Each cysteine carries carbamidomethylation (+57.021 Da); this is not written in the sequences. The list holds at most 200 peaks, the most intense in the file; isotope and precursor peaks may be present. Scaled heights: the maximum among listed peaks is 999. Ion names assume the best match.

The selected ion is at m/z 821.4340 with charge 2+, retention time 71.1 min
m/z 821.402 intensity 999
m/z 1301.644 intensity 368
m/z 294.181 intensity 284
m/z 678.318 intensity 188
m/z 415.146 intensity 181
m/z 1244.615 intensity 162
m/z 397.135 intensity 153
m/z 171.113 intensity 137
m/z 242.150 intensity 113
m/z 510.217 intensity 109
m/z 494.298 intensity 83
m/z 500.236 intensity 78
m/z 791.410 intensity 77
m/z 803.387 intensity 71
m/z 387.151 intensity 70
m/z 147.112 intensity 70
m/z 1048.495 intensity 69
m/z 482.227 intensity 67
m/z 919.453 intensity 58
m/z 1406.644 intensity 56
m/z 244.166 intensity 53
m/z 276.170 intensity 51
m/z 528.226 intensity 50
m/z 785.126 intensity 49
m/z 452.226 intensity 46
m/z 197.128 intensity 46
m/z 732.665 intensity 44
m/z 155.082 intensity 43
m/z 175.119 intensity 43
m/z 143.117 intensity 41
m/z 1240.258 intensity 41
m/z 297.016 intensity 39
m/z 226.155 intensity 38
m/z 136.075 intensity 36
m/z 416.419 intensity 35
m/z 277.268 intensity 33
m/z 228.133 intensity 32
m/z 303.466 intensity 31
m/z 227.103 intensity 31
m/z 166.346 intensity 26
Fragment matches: 1301.644 [y11+], 678.318 [y5+], 1244.615 [y10+], 171.113 [b2+], 242.150 [b3+], 791.410 [y6+], 1048.495 [y8+], 919.453 [y7+], 452.226 [y3+], 197.128 [int PV], 155.082 [int GP], 175.119 [y1+], 143.117 [a2+], 136.075 [imm. Y], 228.133 [int AVG], 227.103 [int PE]
ID: VAAVGPVEQLPEYNR [very high, 99%]
Elemental formula: C73H116N20O23 | Calculated monoisotopic mass: 1640.8522 Da | Error: +0.7 ppm | Explained intensity: 35% | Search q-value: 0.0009 | Protein: Mitochondrial-processing peptidase subunit beta (g.26414, A0A1B6GLP2) | Residues: 449-463 | Peptide ends: one end was not made by the enzyme | Order not fixed by the main ion series: V1-A2, P6-V7, P11-E12, Y13-N14

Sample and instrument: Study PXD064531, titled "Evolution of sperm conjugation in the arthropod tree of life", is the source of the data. Recorded for this sample: organism: Cuerna striata; material: spermatostyles (pooled from several males); extract: SDS-PAGE gel slice, in-gel tryptic digest; fraction: gel slice 3. The peptides result from digestion with trypsin. The measurements were made on Orbitrap Fusion Lumos.